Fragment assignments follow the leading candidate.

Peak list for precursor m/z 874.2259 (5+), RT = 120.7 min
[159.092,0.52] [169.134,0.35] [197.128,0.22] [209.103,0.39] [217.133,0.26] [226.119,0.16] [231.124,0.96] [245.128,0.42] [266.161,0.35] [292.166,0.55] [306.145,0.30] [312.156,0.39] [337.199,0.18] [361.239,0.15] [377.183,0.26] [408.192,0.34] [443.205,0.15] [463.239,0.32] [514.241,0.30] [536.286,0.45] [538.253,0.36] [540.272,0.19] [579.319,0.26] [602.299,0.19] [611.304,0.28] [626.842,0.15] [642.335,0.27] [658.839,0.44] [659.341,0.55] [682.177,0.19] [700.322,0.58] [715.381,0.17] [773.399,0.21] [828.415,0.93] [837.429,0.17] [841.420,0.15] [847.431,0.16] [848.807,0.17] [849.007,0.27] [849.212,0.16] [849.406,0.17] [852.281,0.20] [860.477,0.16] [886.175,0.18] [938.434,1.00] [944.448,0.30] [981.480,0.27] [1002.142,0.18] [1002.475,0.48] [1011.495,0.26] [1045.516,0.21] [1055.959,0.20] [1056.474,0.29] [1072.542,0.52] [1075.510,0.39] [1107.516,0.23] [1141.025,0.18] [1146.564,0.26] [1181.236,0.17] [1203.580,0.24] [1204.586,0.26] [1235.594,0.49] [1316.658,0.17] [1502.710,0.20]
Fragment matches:
y3: 361.24
y5: 579.32
y8: 938.43
y9: 1075.51
y9++: 538.25
y10: 1203.58
y10++: 602.30
y11: 1316.66
y11++: 658.84
y12++: 715.38
y17++: 1055.96
y19++: 1141.03
y26++: 1502.71
y26+++: 1002.14
b2: 266.16
b3: 337.20
b6: 642.34
b7: 828.42
b8++: 463.24
b9: 1072.54
b10: 1235.59
y9-CH4SO: 1011.50
y11-CH4SO++: 626.84
int AAY: 306.15
int PVD: 312.16
int AAYA: 377.18
int PFY: 408.19
int HAAY: 443.21
int PFYK: 536.29
int PVDVEA: 611.30
W immonium: 159.09
y11++ M+1: 659.34
y26+++ M+1: 1002.48
y10 M+1: 1204.59
Top hit: KHAAYAWPFYKPVDVEALGLHDYC(+47.98)DIIKHPM(+15.99)DMSTIK
Certainty: 0.30
Precursor neutral mass: 4366.093 Da

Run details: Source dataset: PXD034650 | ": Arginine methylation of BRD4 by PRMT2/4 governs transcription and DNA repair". The sample analysed here came from Homo sapiens. Sample conditions: strain: HEK293T; material: Myc-BRD4 immunoprecipitate gel band; genotype: overexpression of Myc-BRD4. The proteins underwent trypsin digestion. Recorded with HCD fragmentation (instrument: Orbitrap Fusion Lumos).